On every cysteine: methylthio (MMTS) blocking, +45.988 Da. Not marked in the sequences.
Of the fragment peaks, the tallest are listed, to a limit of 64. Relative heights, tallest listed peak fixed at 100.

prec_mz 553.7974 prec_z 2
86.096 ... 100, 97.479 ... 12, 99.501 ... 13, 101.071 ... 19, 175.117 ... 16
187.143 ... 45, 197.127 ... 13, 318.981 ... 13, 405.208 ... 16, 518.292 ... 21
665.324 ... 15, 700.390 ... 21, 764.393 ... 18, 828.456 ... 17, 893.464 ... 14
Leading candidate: LTQVM(ox)ITER
Conf.: near certain
Modified residues: oxidation on M5
Molecular formula: C46H83N13O16S
Mass error: +0.1 ppm
Bond coverage: 5 of 8
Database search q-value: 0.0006
From protein: Protein MAK16 (MAK16, P10962)
Measured neutral mass: 1105.580 Da
Fragment ions:
  175.117 y1
  405.208 y3
  518.292 y4
  665.324 y5
  764.393 y6
  700.390 y6-CH4SO
  828.456 y7-CH4SO
  197.127 b2-H2O
  187.143 a2
  86.096 imm(L/I)
  101.071 imm(Q)

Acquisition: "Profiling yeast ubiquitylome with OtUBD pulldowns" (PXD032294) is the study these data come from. The sample was prepared from Saccharomyces cerevisiae. Recorded for this sample: material: whole cell lysate, affinity pulldown eluate; medium: YPD; time: mid-exponential phase. The sample was digested using trypsin. Instrument: Q Exactive.